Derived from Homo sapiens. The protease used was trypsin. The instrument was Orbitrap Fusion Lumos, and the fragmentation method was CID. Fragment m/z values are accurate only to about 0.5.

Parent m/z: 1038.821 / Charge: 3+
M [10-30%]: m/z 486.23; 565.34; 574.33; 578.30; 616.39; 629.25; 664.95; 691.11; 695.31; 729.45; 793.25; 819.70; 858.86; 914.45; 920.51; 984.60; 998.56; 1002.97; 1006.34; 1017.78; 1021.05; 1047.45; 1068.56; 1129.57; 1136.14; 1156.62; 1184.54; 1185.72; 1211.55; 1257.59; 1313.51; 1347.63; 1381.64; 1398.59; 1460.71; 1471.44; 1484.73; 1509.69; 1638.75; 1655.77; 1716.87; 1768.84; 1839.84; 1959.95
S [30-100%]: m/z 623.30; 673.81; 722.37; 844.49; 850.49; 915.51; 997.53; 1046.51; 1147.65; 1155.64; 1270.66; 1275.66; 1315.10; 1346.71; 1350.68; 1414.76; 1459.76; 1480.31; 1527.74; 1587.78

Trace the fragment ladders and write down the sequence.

From precursor m/z 1038.821 and charge 3+, the neutral mass comes to 3113.441 Da.

y series | from C-terminus | start H2O + H+ (19.018):
y(n) 486.23: +467.21 = a gap, left open
y(n) 623.30: +137.07 = H
y(n) 722.37: +99.07 = V
y(n) 850.49: +128.12 = possibly Q, or A + G
y(n) 997.53: +147.04 = F
y(n) 1068.56: +71.03 = A
y(n) 1155.64: +87.08 = S
y(n) 1270.66: +115.02 = D
y(n) 1398.59: +127.93 = Q
y(n) 1527.74: +129.15 = E
y(n) 1655.77: +128.03 = Q
y(n) 1768.84: +113.07 = L/I
y(n) 1839.84: +71.00 = A
What remains between the final y ion and the whole peptide (MH+)? 1274.61 = a gap, left open

For the b series, read from the N-terminus and start from a proton (1.007):
b(n) 616.39: +615.38 = a gap, left open
b(n) 729.45: +113.06 = L/I
b(n) 844.49: +115.04 = D
b(n) 915.51: +71.02 = A
b(n) 1046.51: +131.00 = M
b(n) 1147.65: +101.14 = T
b(n) 1275.66: +128.01 = Q
b(n) 1346.71: +71.05 = A
b(n) 1459.76: +113.05 = L/I
b(n) 1587.78: +128.02 = Q
b(n) 1716.87: +129.09 = E
b(n) 1959.95: +243.08 = possibly D + Q, or E + N, or G + W, or R + S

So far the sequence reads <615.38>LDAMTQALQEQDSAF<128.12>VH<467.21>, with masses in place of the unread parts. Mass does not tell L from I, so L stands for either.

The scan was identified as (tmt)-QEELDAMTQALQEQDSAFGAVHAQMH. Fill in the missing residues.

(tmt)-QEE accounts for the 615.38 gap (calc. 615.307).
GA accounts for the 128.12 gap (calc. 128.059).
AQMH accounts for the 467.21 gap (calc. 467.195).
The whole peptide comes to 3113.439 Da, against 3113.441 measured.

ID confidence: 99%
Matched peaks: y(4) (486.23) | b(8)²⁺ (574.33) | y(11)²⁺ (578.30) | b(3) (616.39) | y(5) (623.30) | y(6) (722.37) | b(4) (729.45) | b(5) (844.49) | y(8) (850.49) | b(13)²⁺ (858.86) | b(6) (915.51) | y(17)²⁺ (920.51) | y(18)²⁺ (984.60) | y(9) (997.53) | y(9) 13C (998.56) | b(7) (1046.51) | b(7) 13C (1047.45) | y(10) (1068.56) | b(8)-H2O (1129.57) | y(21)²⁺ (1136.14) | b(8) (1147.65) | y(11) (1155.64) | y(11) 13C (1156.62) | y(22)-H2O²⁺ (1184.54) | b(9)-H2O (1257.59) | y(12) (1270.66) | b(9) (1275.66) | b(10) (1346.71) | b(10) 13C (1347.63) | b(23)²⁺ (1350.68) | y(13)-NH3 (1381.64) | y(13) (1398.59) | b(24)²⁺ (1414.76) | b(11) (1459.76) | b(11) 13C (1460.71) | b(25)-H2O²⁺ (1471.44) | b(25)²⁺ (1480.31) | y(14)-H2O (1509.69) | y(14) (1527.74) | b(12) (1587.78) | y(15)-NH3 (1638.75) | y(15) (1655.77) | b(13) (1716.87) | y(16) (1768.84) | y(17) (1839.84) | b(15) (1959.95)